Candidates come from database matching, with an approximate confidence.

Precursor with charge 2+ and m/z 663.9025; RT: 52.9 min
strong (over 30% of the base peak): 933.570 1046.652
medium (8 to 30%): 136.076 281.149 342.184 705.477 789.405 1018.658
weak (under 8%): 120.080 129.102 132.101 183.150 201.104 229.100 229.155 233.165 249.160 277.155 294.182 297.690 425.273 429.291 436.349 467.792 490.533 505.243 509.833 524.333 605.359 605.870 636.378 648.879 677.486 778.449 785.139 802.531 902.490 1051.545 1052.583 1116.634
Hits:
1. KPRPIIPMLYV (high)
Calculated mass: 1325.7893 Da
Error: +0.8 ppm
Explained intensity: 74%
Bond coverage: 5 of 10
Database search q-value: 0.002
Species: Homo sapiens
Precursor neutral mass: 1325.790 Da
Residues the ladder does not order: K1-I6
Fragment annotation:
m/z 136.076: Y immonium
m/z 201.104: PM-CO internal
m/z 229.100: PM internal
m/z 249.160: LY-CO internal
m/z 277.155: LY internal
m/z 281.149: y2
m/z 342.184: IPM internal
m/z 505.243: PMLY internal
m/z 605.359: b10++
m/z 677.486: a6
m/z 705.477: b6
m/z 802.531: b7
m/z 933.570: b8
m/z 1018.658: a9
m/z 1046.652: b9

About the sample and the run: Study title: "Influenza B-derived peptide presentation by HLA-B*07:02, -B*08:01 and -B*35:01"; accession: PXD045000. Sample organism: Homo sapiens. Experimental condition: strain: C1R.B*07:02; material: B-lymphoblastoid cells; genotype: transfected with HLA-B*07:02; treatment: uninfected; extract: HLA class I peptides immunopurified with W6/32 antibody; fraction: pool 7. Protease: none. Mass spectrometer: Q Exactive.